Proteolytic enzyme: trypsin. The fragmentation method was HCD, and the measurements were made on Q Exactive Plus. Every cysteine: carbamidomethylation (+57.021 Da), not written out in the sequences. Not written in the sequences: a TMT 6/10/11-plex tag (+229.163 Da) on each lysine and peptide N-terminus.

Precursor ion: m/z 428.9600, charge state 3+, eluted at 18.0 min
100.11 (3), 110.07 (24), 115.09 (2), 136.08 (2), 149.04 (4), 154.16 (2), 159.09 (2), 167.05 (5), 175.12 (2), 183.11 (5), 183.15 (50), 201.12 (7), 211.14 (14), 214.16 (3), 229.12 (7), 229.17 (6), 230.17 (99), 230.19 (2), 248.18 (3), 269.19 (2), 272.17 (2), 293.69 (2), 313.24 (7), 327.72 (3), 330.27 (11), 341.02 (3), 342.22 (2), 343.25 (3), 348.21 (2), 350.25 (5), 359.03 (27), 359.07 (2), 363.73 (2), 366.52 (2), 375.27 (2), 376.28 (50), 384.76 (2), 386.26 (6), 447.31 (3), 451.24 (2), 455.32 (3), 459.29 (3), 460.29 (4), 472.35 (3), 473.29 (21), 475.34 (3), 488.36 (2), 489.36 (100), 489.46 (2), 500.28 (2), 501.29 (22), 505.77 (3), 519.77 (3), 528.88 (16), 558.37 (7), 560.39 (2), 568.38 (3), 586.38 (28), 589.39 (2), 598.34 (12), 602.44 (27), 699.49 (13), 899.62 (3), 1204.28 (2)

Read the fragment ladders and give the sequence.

Charge 3+ and m/z 428.9600 put the neutral mass of the precursor at 1283.858 Da.

The y ladder begins at 19.018 (water plus a proton) and is read from the C-terminus:
y1 376.28: +357.26 = K(+229.16)
y2 489.36: +113.08 = L/I
y3 602.44: +113.08 = L/I
y4 699.49: +97.05 = P
Interval from the last y ion to the full peptide (MH+): 585.38 = an unread stretch

Stepping through the b ions from the N-terminus, beginning from a proton (1.007):
b ion 473.29: +472.28 = perhaps G + W, or R + S, after taking off the terminal +229.16 (order unknown)
b ion 586.38: +113.09 = L/I

That gives <472.28>LPLLK; these steps do not settle the rest. Leu and Ile weigh the same, so both are written L.

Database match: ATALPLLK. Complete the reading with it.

- [TMT6plex]-ATA: calculated 472.285, observed 472.28
The whole peptide comes to 1283.858 Da, against 1283.858 measured.

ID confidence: high
Peak labels:
tag ion	230.17
y4 2+	350.25
y1	376.28
b3	473.29
y2	489.36
b4	586.38
y3	602.44
y4	699.49